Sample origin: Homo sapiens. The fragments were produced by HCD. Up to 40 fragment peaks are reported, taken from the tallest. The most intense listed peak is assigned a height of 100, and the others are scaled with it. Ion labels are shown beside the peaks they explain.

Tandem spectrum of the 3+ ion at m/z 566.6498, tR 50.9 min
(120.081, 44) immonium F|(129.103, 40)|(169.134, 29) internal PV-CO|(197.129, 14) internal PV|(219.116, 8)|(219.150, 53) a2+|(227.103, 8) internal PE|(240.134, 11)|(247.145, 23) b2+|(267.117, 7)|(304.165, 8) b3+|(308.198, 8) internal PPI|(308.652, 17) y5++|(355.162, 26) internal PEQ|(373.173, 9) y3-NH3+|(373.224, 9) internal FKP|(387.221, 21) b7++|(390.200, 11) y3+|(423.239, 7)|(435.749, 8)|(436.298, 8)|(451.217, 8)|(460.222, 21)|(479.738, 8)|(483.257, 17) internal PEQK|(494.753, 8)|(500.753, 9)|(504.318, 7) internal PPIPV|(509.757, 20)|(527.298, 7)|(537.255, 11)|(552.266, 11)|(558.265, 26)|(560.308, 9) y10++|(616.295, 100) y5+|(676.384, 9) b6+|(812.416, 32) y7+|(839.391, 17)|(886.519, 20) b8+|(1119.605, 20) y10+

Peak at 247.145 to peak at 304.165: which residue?
Taking the difference yields 57.020, in agreement with glycine (G), residue mass 57.021.

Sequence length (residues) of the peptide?
15 residues.

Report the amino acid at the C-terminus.
Aspartate [D].

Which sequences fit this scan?
VFGFKPPIPVPEQKD [99%]

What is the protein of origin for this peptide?
Glucose 1,6-bisphosphate synthase (PGM2L1, Q6PCE3), residues 279 to 293.

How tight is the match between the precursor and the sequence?
With a calculated m/z of 566.6469, the error comes to +5.1 ppm.

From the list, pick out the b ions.
b2, b3, b6, b7 and b8.